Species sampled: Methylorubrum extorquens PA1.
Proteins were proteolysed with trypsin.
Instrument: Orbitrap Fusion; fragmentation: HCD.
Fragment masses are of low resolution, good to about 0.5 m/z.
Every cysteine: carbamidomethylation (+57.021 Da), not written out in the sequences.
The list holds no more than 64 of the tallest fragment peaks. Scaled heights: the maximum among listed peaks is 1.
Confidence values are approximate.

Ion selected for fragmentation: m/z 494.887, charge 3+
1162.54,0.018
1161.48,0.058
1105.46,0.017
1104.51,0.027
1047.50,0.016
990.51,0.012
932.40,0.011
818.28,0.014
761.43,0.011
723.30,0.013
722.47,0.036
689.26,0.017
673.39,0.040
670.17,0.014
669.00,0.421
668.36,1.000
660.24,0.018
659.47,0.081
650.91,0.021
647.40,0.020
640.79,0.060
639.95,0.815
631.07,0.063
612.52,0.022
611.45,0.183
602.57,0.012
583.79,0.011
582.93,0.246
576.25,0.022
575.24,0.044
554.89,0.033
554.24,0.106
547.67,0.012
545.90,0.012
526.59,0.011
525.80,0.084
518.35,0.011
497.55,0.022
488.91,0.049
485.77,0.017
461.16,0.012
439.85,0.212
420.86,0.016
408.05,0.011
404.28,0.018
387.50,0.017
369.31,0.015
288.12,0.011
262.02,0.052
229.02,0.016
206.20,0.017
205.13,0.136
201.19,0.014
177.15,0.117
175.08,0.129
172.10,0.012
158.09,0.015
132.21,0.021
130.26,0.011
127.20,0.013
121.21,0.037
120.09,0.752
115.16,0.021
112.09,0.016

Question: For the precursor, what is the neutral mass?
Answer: From (m/z − 1.00728) × 3 we get 1481.639 Da.

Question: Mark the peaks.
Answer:
668.36 y16 2+
639.95 y15 2+
120.09 F immonium
582.93 y13 2+
439.85 y9 2+
611.45 y14 2+
205.13 b2
175.08 y1
177.15 a2
554.24 y12 2+
525.80 y11 2+
659.47 y16-H2O 2+
262.02 b3
575.24 y7
722.47 y8
497.55 y10 2+
576.25 y7 isotope
723.30 y8 isotope

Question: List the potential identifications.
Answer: FGGGGGGDRFGGGGGDR
ID confidence: very strong

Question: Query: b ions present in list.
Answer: b2 and b3.

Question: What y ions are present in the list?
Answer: y1, y7, y8, y9, y10, y11, y12, y13, y14, y15 and y16.

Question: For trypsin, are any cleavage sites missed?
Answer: The number of missed sites is 1: after R9.